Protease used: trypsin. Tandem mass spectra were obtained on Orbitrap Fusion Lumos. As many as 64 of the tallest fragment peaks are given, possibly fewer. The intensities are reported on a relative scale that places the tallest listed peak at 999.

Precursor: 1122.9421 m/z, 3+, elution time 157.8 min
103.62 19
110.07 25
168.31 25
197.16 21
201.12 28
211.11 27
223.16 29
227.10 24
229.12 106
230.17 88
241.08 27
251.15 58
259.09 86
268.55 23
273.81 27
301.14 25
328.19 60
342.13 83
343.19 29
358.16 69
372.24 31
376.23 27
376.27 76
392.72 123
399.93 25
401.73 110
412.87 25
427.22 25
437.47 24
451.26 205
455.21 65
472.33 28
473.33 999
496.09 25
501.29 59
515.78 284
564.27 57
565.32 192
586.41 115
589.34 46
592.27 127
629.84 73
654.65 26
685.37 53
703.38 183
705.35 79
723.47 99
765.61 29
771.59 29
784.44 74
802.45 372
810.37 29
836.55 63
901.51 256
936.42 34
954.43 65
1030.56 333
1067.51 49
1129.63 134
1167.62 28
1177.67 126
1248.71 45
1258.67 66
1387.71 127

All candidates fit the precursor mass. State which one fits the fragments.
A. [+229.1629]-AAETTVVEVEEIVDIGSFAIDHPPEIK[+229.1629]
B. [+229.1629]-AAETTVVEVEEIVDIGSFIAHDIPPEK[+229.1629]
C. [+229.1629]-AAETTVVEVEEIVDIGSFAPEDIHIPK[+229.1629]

C, that is, [+229.1629]-AAETTVVEVEEIVDIGSFAPEDIHIPK[+229.1629]. b and y ion matches: 13 for A, 11 for B and 17 for C.

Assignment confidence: 99%
Fragment assignments: {"376.27": "y1 +K[+229.1629]", "473.33": "y2 +P", "586.41": "y3 +I", "723.47": "y4 +H", "836.55": "y5 +I", "1177.67": "y8 +PED", "589.34": "y8^2", "1248.71": "y9 +A", "372.24": "b2 +[+229.1629]-AA", "501.29": "b3 +E", "703.38": "b5 +TT", "802.45": "b6 +V", "901.51": "b7 +V", "1030.56": "b8 +E", "1129.63": "b9 +V", "1258.67": "b10 +E", "1387.71": "b11 +E", "685.37": "b5-H2O", "784.44": "b6-H2O", "201.12": "internal TV", "211.11": "internal VE-H2O", "223.16": "internal IH-CO", "227.10": "internal PE", "229.12": "internal VE", "241.08": "internal EE-H2O", "251.15": "internal IH", "259.09": "internal EE", "328.19": "internal VVE", "342.13": "internal PED", "358.16": "internal EVE", "455.21": "internal PEDI", "592.27": "internal PEDIH", "705.35": "internal PEDIHI", "110.07": "imm H", "230.17": "intact tag"}